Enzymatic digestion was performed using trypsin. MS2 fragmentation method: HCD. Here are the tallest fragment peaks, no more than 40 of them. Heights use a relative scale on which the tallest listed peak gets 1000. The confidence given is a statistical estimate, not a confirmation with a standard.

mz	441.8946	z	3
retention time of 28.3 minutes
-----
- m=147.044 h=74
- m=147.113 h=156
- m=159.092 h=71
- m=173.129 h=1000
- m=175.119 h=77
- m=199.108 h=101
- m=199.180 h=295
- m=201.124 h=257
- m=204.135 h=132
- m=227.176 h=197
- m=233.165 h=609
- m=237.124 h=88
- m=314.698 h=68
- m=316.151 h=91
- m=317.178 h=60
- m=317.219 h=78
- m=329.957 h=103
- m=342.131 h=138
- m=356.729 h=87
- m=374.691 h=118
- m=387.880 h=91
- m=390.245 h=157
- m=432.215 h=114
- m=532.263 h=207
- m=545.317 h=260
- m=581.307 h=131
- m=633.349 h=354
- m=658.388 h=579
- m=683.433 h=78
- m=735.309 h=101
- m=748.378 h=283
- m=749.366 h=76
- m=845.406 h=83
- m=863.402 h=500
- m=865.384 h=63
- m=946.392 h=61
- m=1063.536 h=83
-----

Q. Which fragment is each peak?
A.
- 147.113: y1
- 159.092: immonium W
- 233.165: a2
- 316.151: int. SLD
- 317.178: y5^2+
- 374.691: y6^2+
- 390.245: y3
- 532.263: y9^2+
- 633.349: y5
- 748.378: y6
- 863.402: y7

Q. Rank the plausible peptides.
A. FISLDDGWSRK
Match probability: 99%

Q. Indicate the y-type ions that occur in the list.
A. y1, y3, y5, y6, y7 and y9.

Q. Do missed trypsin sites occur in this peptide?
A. No cut occurred after R10, so the count is 1.

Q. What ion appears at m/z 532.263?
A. That peak, m/z 532.263, is y9^2+: the last 9 residues (SLDDGWSRK), charge 2+.

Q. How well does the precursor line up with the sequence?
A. That is an error of +0.1 ppm, since the calculated m/z is 441.8946.